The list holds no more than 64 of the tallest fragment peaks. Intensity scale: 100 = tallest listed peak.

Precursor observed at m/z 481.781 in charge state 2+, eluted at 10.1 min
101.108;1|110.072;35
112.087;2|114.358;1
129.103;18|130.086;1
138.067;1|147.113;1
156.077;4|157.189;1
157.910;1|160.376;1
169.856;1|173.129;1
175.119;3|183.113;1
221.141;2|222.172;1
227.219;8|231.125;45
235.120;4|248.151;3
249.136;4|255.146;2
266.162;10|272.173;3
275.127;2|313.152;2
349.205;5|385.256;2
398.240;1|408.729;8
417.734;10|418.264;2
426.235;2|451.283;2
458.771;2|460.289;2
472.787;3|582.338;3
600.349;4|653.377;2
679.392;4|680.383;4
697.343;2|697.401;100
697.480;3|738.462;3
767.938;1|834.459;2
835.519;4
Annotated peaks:
a1	101.108
immonium H	110.072
immonium R-NH3	112.087
y1	175.119
int(HP)	235.120
b2-H2O	248.151
b2-NH3	249.136
y2-NH3	255.146
b2	266.162
y2	272.173
int(PTN)	313.152
y6(2+)	349.205
y3	385.256
y7-H2O(2+)	408.729
y7(2+)	417.734
int(PTNL)	426.235
y5-H2O	582.338
y5	600.349
y6-H2O	679.392
y6	697.401
y7	834.459
ID: KHPTNLPR (high, 99%)
PTMs: none | Elemental formula: C42H71N15O11 | Calculated monoisotopic mass: 961.5457 Da | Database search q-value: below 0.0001 | Protein: Apoptosis inhibitor 5 (api5, R4GDP5) | Organism: Danio rerio | Measured neutral mass: 961.547 Da | Order taken from the database: T4-N5

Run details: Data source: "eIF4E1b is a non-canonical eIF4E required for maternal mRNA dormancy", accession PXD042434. Taxonomy: Danio rerio. Proteins were proteolysed with trypsin. Which fragmentation method? HCD.